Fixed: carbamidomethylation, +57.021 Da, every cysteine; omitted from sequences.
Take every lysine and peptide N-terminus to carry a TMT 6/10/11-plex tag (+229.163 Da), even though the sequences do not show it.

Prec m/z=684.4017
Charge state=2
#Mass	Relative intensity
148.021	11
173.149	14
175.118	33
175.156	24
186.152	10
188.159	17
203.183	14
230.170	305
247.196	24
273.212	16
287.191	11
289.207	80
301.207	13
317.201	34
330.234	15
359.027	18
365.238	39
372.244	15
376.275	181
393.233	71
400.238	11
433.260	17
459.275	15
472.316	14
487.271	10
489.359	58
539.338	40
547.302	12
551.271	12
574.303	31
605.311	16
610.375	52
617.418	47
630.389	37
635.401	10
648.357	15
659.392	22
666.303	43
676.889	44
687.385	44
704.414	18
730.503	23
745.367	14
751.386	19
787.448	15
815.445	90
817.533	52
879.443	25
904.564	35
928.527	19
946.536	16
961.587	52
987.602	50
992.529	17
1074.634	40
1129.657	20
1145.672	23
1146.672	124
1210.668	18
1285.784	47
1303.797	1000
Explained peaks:
  230.170 intact tag
  289.207 a1
  317.201 b1
  376.275 y1
  400.238 b2-CH4SO
  487.271 b3-CH4SO
  489.359 y2
  551.271 b3
  574.303 b4-CH4SO
  617.418 y3
  687.385 b5-CH4SO
  730.503 y4
  751.386 b5
  815.445 b6-CH4SO
  817.533 y5
  879.443 b6
  904.564 y6
  928.527 b7-CH4SO
  987.602 y7-CH4SO
  992.529 b7
Call: SM[+15.9949]SSLQIK
Certainty: 99%
Mods: oxidation on M2
Calculated mass: 1366.7896 Da
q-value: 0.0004
Protein match: ATP-dependent RNA helicase DDX19A (Ddx19a, Q61655)
Precursor neutral mass: 1366.789 Da
Order not fixed by the main ion series: none

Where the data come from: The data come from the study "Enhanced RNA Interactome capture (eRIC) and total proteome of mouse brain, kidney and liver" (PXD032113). The sample was obtained from Mus musculus. The sample: strain: C57BL/6J; genotype: wild type. Enzymatic digestion was performed using trypsin. Measured on Orbitrap Fusion Lumos.